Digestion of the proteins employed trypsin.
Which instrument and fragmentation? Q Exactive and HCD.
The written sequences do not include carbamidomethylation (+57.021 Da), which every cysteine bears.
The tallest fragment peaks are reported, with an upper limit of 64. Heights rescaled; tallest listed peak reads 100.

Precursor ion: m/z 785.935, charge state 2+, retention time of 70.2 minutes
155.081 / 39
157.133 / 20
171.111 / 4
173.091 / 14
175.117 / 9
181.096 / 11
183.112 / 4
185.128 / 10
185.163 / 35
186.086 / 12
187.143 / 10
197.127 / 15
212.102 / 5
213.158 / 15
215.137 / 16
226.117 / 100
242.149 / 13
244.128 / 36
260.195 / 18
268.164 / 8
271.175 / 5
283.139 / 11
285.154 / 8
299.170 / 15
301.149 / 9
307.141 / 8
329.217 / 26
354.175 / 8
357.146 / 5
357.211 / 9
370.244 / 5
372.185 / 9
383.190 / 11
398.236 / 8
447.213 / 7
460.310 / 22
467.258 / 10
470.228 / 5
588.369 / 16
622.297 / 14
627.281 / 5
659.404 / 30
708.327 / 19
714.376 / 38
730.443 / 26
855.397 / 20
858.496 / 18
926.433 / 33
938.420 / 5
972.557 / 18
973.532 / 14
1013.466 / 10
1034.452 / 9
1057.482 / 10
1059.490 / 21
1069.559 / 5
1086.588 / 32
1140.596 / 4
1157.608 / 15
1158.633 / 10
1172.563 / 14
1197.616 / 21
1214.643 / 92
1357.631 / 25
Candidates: {"ATAIGANNQAAQSILK": "fairly high"}
Formula: C66H115N21O23
Calculated monoisotopic mass: 1569.8475 Da
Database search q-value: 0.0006
Measured neutral mass: 1569.855 Da
Peak labels: 155.081 [b2-H2O]; 157.133 [int. AI-CO]; 171.111 [int. IG]; 173.091 [b2]; 185.128 [int. AI]; 186.086 [int. AN]; 226.117 [b3-H2O]; 242.149 [int. AIG]; 244.128 [b3]; 260.195 [y2]; 329.217 [a4]; 357.211 [b4]; 460.310 [y4]; 467.258 [b6-H2O]; 588.369 [y5]; 659.404 [y6]; 730.443 [y7]; 858.496 [y8]; 1069.559 [y10-NH3]; 1086.588 [y10]; 1140.596 [y11-NH3]; 1157.608 [y11]; 1197.616 [y12-NH3]; 1214.643 [y12]